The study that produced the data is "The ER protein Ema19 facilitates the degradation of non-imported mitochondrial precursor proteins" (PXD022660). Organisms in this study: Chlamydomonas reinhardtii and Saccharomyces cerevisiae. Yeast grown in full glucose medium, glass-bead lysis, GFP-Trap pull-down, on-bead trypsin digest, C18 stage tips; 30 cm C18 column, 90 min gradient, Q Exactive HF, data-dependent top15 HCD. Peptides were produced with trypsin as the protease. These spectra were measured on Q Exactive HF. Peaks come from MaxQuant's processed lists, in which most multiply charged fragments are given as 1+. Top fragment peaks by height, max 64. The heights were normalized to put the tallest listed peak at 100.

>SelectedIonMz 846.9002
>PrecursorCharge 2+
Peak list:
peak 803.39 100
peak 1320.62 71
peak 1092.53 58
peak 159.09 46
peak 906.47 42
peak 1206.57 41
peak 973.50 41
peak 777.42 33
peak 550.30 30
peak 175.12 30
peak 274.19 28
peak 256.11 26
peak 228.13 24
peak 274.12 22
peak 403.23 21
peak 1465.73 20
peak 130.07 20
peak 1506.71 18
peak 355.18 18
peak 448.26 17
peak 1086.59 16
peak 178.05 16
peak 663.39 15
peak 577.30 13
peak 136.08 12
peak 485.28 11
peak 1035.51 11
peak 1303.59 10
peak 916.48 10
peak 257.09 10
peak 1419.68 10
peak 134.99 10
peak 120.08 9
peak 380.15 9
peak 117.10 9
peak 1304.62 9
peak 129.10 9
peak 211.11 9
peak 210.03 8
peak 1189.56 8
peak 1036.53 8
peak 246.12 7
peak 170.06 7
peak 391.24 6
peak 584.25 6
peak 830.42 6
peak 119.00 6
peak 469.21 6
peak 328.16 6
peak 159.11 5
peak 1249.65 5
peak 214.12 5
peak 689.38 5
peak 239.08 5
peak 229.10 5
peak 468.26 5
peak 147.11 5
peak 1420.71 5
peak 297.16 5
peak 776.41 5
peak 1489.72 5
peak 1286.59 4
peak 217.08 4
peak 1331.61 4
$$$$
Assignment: WSVNNGEENLFEVR [99%]
Modifications: none
Backbone bonds with an ion: 13 of 13
Protein: DNA-directed RNA polymerase I subunit RPA135 (RPA135, P22138)
Species: Saccharomyces cerevisiae
Peak annotations:
immonium F	120.08
immonium W	159.09
y1	175.12
internal VN	214.12
internal NL	228.13
a2	246.12
b2-H2O	256.11
b2	274.12
y2	274.19
b3-H2O	355.18
y3	403.23
y4	550.30
b5-NH3	584.25
y5	663.39
y6	777.42
y7	906.47
y8	1035.51
y9	1092.53
y10-NH3	1189.56
y10	1206.57
y11-NH3	1303.59
y11	1320.62
y12	1419.68
y13	1506.71